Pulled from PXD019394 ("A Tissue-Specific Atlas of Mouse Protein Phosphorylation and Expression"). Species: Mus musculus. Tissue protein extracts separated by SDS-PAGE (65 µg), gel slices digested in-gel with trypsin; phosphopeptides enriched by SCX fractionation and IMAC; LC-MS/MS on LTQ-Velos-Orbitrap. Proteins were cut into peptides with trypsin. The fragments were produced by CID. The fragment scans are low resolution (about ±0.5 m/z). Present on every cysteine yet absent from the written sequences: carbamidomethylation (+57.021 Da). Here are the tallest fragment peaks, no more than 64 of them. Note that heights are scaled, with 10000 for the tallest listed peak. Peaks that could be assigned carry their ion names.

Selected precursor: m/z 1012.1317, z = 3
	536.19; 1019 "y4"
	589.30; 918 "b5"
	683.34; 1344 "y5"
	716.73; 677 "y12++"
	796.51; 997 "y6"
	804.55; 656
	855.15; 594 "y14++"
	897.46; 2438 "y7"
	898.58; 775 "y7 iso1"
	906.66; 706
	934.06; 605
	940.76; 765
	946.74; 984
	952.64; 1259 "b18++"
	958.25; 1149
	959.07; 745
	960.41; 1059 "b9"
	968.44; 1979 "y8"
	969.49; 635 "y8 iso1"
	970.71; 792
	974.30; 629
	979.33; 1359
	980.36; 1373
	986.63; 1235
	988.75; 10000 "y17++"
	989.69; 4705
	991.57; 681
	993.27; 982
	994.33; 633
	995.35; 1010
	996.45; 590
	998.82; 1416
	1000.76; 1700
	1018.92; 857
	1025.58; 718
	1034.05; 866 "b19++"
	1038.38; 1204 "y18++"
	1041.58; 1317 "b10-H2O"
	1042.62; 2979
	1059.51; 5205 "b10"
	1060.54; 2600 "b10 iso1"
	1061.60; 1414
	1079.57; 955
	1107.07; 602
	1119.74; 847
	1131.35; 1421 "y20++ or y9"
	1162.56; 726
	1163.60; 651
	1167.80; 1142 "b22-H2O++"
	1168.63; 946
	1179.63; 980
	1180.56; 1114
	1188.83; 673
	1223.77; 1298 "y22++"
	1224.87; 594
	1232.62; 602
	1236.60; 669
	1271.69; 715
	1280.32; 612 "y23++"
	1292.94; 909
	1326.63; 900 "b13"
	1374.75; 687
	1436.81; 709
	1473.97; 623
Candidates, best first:
- M[Oxidation]NTLLANGEVPGLFEGDEYATLM[Oxidation]TQCK (99%)
Mods: oxidation on M1 and oxidation on M23 | Source protein: Cytoplasmic dynein 1 heavy chain 1 (Dync1h1, Q9JHU4) | Residues: 3006-3032 | Species: Mus musculus